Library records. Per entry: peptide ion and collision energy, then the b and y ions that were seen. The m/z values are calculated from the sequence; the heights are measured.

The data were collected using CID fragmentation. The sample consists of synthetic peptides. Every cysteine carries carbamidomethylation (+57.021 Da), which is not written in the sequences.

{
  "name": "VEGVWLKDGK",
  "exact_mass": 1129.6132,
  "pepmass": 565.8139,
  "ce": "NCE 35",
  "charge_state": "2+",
  "masses": [204.134, 229.118, 286.140, 319.161, 373.713, 385.208, 423.248, 447.256, 451.758, 464.250, 492.761, 516.280, 560.340, 571.287, 684.372, 746.420, 812.466, 845.488, 902.509, 927.493, 984.515, 1031.552],
  "heights": [328, 256, 239, 95, 55, 122, 15, 152, 846, 5, 24, 272, 122, 17, 97, 1000, 35, 69, 723, 922, 43, 46],
  "assignment": ["y2", "b2", "b3", "y3", "y6 2+", "b4", "y7 2+", "y4", "y8 2+", "b8 2+", "b9 2+", "y9 2+", "y5", "b5", "b6", "y6", "b7", "y7", "y8", "b8", "b9", "y9"]
}

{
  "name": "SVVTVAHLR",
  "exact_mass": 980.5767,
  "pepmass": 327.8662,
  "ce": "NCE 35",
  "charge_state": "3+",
  "masses": [175.119, 187.108, 213.135, 248.653, 286.176, 288.203, 298.187, 348.711, 387.224, 398.245, 404.240, 425.262, 447.780, 486.292, 496.299, 557.329, 595.367, 696.415],
  "heights": [2, 115, 3, 2, 7, 4, 13, 52, 1, 1000, 1, 3, 6, 1, 5, 1, 6, 1],
  "assignment": ["y1", "b2", "y3 2+", "y4 2+", "b3", "y2", "y5 2+", "y6 2+", "b4", "y7 2+", "b8 2+", "y3", "y8 2+", "b5", "y4", "b6", "y5", "y6"]
}

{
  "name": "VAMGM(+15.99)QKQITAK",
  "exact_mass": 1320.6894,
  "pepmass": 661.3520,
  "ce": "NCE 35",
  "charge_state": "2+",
  "masses": [218.150, 302.153, 319.198, 359.175, 408.751, 432.282, 445.715, 482.268, 502.257, 506.210, 510.779, 552.781, 560.340, 576.299, 588.299, 611.818, 634.269, 688.435, 762.364, 816.494, 890.422, 963.529, 1003.506, 1020.551, 1104.554, 1151.591, 1175.591, 1222.628],
  "heights": [79, 10, 200, 14, 7, 106, 18, 37, 41, 38, 233, 32, 136, 1000, 86, 443, 105, 134, 70, 153, 99, 41, 256, 156, 149, 71, 151, 1],
  "assignment": ["y2", "b3", "y3", "b4", "y7 2+", "y4", "b8 2+", "y8 2+", "b9 2+", "b5", "y9 2+", "b10 2+", "y5", "y10 2+", "b11 2+", "y11 2+", "b6", "y6", "b7", "y7", "b8", "y8", "b9", "y9", "b10", "y10", "b11", "y11"]
}